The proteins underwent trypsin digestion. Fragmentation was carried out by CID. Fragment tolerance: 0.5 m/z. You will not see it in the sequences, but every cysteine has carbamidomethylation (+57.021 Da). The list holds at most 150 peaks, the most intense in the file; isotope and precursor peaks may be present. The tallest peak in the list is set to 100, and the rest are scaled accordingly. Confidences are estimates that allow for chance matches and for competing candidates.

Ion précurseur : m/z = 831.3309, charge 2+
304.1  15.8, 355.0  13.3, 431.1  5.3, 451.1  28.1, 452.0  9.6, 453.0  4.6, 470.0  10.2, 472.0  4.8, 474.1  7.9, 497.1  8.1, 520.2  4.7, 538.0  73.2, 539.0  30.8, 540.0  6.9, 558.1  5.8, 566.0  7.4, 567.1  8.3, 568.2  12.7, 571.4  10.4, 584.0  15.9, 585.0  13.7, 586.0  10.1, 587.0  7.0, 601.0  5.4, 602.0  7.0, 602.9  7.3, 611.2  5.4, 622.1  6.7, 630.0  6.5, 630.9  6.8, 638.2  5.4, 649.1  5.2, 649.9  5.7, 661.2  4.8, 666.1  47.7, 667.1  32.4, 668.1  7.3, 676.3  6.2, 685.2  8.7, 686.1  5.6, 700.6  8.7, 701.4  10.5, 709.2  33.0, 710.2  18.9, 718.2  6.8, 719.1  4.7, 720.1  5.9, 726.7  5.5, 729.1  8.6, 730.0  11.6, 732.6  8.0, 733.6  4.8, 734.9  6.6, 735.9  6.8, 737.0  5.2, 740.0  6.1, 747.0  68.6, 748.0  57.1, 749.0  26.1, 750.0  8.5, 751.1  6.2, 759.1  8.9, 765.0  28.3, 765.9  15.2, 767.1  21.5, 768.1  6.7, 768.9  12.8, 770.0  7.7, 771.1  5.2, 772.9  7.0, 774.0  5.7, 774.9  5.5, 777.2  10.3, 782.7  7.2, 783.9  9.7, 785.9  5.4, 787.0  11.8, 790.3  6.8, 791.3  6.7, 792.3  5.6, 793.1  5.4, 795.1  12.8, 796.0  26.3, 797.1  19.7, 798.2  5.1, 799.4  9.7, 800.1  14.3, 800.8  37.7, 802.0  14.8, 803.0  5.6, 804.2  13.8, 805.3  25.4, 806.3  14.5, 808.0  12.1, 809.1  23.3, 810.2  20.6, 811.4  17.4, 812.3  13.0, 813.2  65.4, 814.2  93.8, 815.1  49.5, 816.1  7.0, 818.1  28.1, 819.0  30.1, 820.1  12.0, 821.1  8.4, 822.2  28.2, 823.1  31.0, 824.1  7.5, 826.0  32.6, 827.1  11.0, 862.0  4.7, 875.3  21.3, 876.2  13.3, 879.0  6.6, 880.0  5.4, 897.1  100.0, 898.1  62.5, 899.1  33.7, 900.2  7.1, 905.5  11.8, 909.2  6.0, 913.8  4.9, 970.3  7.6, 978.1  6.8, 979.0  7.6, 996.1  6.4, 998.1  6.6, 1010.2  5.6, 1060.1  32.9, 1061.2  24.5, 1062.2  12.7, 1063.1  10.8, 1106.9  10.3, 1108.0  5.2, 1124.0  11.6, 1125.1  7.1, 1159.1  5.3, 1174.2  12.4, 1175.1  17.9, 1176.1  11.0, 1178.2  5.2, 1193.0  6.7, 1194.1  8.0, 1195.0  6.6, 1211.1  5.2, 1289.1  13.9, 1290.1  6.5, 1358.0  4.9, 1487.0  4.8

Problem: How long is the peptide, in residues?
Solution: 13 residues.

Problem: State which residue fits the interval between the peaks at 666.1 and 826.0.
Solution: The interval measures 159.9 and matches cysteine (C) with carbamidomethylation, residue mass 160.0.

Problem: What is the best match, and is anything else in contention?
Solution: EDQDNYACQSFER
How sure: firm

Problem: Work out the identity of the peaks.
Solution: 304.1 (y2) | 355.0 (b3-H2O) | 451.1 (y3) | 452.0 (y3 isotope) | 470.0 (b4-H2O) | 538.0 (y4) | 539.0 (y4 isotope) | 584.0 (b5-H2O) | 602.0 (b5) | 649.1 (y5-NH3) | 666.1 (y5) | 709.2 (y11++) | 747.0 (b6-H2O) | 765.0 (b6) | 765.9 (b6 isotope) | 809.1 (y6-NH3) | 818.1 (b7-H2O) | 819.0 (b7-NH3) | 820.1 (b7-NH3 isotope) | 822.2 (prec-H2O++) | 823.1 (prec-NH3++) | 826.0 (y6) | 827.1 (y6 isotope) | 897.1 (y7) | 898.1 (y7 isotope) | 978.1 (b8-H2O) | 996.1 (b8) | 1060.1 (y8) | 1061.2 (y8 isotope) | 1174.2 (y9) | 1211.1 (b10)